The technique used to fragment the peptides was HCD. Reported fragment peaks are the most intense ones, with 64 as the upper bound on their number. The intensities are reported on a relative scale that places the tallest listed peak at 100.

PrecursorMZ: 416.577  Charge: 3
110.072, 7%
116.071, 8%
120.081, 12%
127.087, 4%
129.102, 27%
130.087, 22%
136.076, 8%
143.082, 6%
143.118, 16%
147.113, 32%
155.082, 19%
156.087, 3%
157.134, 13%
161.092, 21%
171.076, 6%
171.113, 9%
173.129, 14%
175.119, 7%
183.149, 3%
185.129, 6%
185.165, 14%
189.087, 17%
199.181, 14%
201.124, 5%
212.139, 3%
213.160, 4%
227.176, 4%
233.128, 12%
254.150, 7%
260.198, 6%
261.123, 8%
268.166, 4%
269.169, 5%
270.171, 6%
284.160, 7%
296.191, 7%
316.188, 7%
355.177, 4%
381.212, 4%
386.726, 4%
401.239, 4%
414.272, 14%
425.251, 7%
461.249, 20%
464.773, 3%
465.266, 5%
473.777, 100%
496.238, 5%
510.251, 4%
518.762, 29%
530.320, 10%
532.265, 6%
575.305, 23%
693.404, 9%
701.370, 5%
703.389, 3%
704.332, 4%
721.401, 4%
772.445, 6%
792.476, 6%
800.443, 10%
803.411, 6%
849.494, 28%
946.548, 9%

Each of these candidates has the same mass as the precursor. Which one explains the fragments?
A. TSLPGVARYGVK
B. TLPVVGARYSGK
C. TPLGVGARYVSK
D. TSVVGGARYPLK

Which one? A, TSLPGVARYGVK.

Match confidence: almost certain
Assignments:
mz,ion
473.777,y9 2+
147.113,y1
849.494,y8
129.102,y1-H2O
130.087,y1-NH3
161.092,a2
155.082,int(PG)
189.087,b2
143.118,int(VA-CO)
173.129,int(SL-CO)
530.320,y10 2+
693.404,y6
946.548,y9
171.113,int(VA)
136.076,imm(Y)
425.251,y8 2+
254.150,int(PGV)
284.160,b3-H2O
316.188,y9 3+
171.076,b2-H2O
792.476,y7
201.124,int(SL)
465.266,y9-NH3 2+
268.166,int(LPG)
381.212,b4-H2O
127.087,int(PG-CO)
156.087,int(PG) iso1